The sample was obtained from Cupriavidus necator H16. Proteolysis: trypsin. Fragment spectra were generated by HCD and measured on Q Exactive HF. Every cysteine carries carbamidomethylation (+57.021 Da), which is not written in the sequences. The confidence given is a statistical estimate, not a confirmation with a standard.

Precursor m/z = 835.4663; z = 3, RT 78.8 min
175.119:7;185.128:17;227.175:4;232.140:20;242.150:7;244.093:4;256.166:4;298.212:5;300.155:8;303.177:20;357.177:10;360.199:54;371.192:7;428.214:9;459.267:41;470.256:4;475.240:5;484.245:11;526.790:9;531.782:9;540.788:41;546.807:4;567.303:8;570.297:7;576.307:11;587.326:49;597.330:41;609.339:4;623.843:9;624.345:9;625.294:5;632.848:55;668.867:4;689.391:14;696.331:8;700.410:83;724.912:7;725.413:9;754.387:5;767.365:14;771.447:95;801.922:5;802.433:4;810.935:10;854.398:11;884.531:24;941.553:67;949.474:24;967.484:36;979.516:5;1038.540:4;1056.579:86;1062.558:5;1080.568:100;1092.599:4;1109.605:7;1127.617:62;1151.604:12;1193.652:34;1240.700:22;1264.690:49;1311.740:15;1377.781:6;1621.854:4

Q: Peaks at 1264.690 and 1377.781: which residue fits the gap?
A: Observed 113.091, residue mass 113.084, matched to leucine or isoleucine (L/I).

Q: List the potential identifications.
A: {"TADSLHAASLLIALADGLALQVGAGR": "99%"}

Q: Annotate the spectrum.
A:
  175.119 y1
  232.140 y2
  303.177 y3
  360.199 y4
  459.267 y5
  587.326 y6
  700.410 y7
  771.447 y8
  884.531 y9
  941.553 y10
  1056.579 y11
  1127.617 y12
  1240.700 y13
  1311.740 y14
  625.294 b6
  696.331 b7
  767.365 b8
  854.398 b9
  967.484 b10
  484.245 b10^2+
  1080.568 b11
  540.788 b11^2+
  1193.652 b12
  597.330 b12^2+
  1264.690 b13
  632.848 b13^2+
  1377.781 b14
  689.391 b14^2+
  724.912 b15^2+
  810.935 b17^2+
  570.297 y6-NH3
  1109.605 y12-H2O
  949.474 b10-H2O
  475.240 b10-H2O^2+
  1062.558 b11-H2O
  531.782 b11-H2O^2+
  623.843 b13-H2O^2+
  801.922 b17-H2O^2+
  1092.599 b23-H2O^2+
  185.128 int(IA)
  227.175 int(LL)
  242.150 int(LQ)
  244.093 int(ADG)
  256.166 int(ALA)
  298.212 int(LIA)
  300.155 int(LAD)
  357.177 int(LADG)
  371.192 int(ALAD)
  624.345 b13-H2O^2+ 13C
  725.413 b15^2+ 13C

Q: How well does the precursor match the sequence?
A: Taking 835.4659 as the calculated m/z, the error equals +0.5 ppm.

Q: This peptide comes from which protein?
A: TetR/AcrR family transcriptional regulator (E6A55_04270, A0AAE5ZBS0), residues 172 to 197; the same sequence is also encoded elsewhere (other genes: 1).

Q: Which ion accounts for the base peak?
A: That peak, m/z 1080.568, is b11: the first 11 residues (TADSLHAASLL), charge 1+.